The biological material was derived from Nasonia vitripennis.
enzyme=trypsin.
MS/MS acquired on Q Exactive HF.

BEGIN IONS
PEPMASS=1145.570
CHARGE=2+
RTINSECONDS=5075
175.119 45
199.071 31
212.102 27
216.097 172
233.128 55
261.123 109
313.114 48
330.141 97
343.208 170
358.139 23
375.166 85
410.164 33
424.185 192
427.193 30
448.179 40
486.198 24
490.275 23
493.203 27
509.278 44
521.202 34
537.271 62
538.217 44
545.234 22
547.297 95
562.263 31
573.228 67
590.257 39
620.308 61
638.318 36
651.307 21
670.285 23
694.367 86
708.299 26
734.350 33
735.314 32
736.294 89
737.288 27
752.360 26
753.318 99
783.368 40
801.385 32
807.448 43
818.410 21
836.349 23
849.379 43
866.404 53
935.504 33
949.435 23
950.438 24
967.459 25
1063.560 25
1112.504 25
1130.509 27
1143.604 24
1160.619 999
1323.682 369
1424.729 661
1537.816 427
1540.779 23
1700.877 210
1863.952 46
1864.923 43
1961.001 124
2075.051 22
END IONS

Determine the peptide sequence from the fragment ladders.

The precursor's neutral mass is 2289.125 Da, given m/z 1145.570 and charge 2+.

y series, C-terminal residue first, counted from water plus a proton (19.018):
y1 175.119: +156.101 = R
y3 343.208: +168.089 = a gap, perhaps A + P
y4 490.275: +147.067 = F
y5 547.297: +57.022 = G
y6 694.367: +147.070 = F
y7 807.448: +113.081 = L/I
y8 935.504: +128.056 = Q
y9 1063.560: +128.056 = Q
y10 1160.619: +97.059 = P
y11 1323.682: +163.063 = Y
y12 1424.729: +101.047 = T
y13 1537.816: +113.087 = L/I
y14 1700.877: +163.061 = Y
y15 1863.952: +163.075 = Y
y16 1961.001: +97.049 = P
y17 2075.051: +114.050 = N
Last y ion to MH+: 215.08 = a gap, perhaps N + T, or Q + S

Start at 1.007 (a proton) and follow the b series from the N-terminus:
b2 216.097: +215.090 = a gap, perhaps N + T, or Q + S
b3 330.141: +114.044 = N
b4 427.193: +97.052 = P
b5 590.257: +163.064 = Y
b6 753.318: +163.061 = Y
b7 866.404: +113.086 = L/I
b8 967.459: +101.055 = T
b9 1130.509: +163.050 = Y

Result: {215.090}NPYYLTYPQQLFGF{168.089}R, incomplete where a mass is shown. L is written for L/I.

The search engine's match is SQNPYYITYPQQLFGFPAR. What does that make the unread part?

Gap 215.090 -> SQ (215.091)
Gap 168.089 -> PA (168.090)
Its calculated mass is 2289.122 Da, and the precursor gives 2289.125.

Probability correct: 99%
Fragment matches: 175.12: y1, 199.07: b2-NH3, 212.10: int NP, 216.10: b2, 233.13: int PY-CO, 261.12: int PY, 313.11: b3-NH3, 330.14: b3, 343.21: y3, 375.17: int NPY, 410.16: b4-NH3, 424.19: int PYY, 427.19: b4, 490.28: y4, 537.27: int PYYI, 547.30: y5, 562.26: a5, 573.23: b5-NH3, 590.26: b5, 638.32: int PYYIT, 694.37: y6, 735.31: b6-H2O, 736.29: b6-NH3, 753.32: b6, 801.39: int PYYITY, 807.45: y7, 849.38: b7-NH3, 866.40: b7, 935.50: y8, 949.44: b8-H2O, 950.44: b8-H2O 13C, 967.46: b8, 1063.56: y9, 1112.50: b9-H2O, 1130.51: b9, 1160.62: y10, 1323.68: y11, 1424.73: y12, 1537.82: y13, 1700.88: y14, 1863.95: y15, 1961.00: y16, 2075.05: y17